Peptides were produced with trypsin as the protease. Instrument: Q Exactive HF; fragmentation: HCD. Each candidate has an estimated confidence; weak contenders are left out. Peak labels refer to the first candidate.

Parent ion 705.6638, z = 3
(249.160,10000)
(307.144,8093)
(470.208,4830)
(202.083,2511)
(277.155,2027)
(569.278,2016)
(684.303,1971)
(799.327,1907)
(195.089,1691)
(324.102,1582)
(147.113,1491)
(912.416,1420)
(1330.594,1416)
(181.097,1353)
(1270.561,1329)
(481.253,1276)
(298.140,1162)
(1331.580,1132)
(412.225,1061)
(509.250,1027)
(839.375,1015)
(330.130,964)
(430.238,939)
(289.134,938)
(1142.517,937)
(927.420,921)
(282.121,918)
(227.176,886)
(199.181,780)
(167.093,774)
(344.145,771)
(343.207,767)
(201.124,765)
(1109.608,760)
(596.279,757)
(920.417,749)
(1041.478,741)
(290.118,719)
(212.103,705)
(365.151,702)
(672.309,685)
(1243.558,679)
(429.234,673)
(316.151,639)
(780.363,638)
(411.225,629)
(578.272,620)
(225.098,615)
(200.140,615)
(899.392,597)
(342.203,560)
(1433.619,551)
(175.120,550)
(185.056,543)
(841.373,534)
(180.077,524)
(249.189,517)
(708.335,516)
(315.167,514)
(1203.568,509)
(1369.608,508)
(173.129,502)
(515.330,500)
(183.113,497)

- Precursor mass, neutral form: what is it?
  2113.970 Da; that is (m/z − 1.00728) times 3.

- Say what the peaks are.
  y1 147.11, internal GH-CO 167.09, internal GH 195.09, internal SN 202.08, internal HS 225.10, a2 249.16, b2 277.16, internal GHS 282.12, y2-H2O 289.13, y2-NH3 290.12, y2 307.14, internal SNI 315.17, internal YC(+57.02) 324.10, internal DDV 330.13, internal LDD 344.15, y3 470.21, y4 569.28, y5 684.30, y6 799.33, y7 912.42, y9 1142.52, b11 1203.57, y10 1243.56, y11 1330.59

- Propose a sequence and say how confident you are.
  LYSNIGHSTTELDDVYC(+57.02)K, secure

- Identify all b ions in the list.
  b2 and b11.